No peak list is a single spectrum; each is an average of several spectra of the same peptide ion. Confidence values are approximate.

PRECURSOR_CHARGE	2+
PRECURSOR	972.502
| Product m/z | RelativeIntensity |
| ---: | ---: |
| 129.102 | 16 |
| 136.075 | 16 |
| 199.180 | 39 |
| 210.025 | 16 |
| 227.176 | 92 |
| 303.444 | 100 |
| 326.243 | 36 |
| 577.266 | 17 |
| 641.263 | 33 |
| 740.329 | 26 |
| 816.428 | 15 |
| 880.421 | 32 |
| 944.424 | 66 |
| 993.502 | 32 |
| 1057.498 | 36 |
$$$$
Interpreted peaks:
b2: 227.176
y8: 944.424
a2: 199.180
y9: 1057.498
b3: 326.243
y5: 641.263
y8-64: 880.421
y9-64: 993.502
y6: 740.329
y5-64: 577.266
y1-18: 129.102
Best match: IIVFNNSVLGFVAM(ox)EM(ox)K
Confidence in the match: 90%
Mods: oxidation on M14 and oxidation on M16
Monoisotopic mass: 1942.9896 Da
Bonds covered: 6 of 16
Residues the ladder does not order: F4-V8, G10-F11, A13-K17

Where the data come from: In terms of species, the sample is from Escherichia coli. Acquired with HCD fragmentation.